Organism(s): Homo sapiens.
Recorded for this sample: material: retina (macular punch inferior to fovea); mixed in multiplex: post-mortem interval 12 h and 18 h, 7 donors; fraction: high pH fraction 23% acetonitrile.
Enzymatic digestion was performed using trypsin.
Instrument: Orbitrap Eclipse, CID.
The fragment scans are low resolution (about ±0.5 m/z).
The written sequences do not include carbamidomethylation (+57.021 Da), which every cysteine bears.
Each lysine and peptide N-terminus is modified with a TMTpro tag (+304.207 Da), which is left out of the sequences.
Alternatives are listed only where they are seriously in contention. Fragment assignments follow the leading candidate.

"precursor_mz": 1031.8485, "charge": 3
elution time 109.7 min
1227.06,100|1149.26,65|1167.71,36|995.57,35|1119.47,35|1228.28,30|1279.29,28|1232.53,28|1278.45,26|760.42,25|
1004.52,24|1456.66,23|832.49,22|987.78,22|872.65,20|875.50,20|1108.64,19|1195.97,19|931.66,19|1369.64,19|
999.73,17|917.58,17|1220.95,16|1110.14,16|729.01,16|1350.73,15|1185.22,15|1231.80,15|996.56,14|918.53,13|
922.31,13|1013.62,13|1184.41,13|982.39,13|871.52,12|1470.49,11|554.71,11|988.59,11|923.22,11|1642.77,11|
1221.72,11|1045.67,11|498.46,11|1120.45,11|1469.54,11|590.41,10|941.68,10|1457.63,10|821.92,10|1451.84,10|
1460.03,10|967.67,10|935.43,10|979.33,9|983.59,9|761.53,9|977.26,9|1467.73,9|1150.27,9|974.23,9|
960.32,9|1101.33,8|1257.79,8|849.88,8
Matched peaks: 1167.71 is b17++ | 995.57 is b6 | 1119.47 is y9 | 1232.53 is y10 | 760.42 is y6 | 1004.52 is y8 | 1456.66 is y12 | 832.49 is b5 | 872.65 is y14++ | 875.50 is y7 | 1108.64 is b7 | 1195.97 is y19++ | 931.66 is b13++ | 1369.64 is y11 | 1110.14 is b16++ | 729.01 is y12++ | 1350.73 is b9 | 1231.80 is b18++ | 996.56 is b6 13C | 1642.77 is y13 | 1045.67 is b15++ | 1120.45 is y9 13C | 590.41 is b3 | 1457.63 is y12 13C | 821.92 is y13++ | 1451.84 is b10 | 761.53 is y6 13C
Possible sequences:
1. GVELEYILETWSHLDEDQQELSR	0.99
Monoisotopic mass: 3092.5263 Da
Cleavages seen: 15 of 22
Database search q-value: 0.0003
Protein: Nesprin-1 (SYNE1, Q8NF91)
Protein's organism: Homo sapiens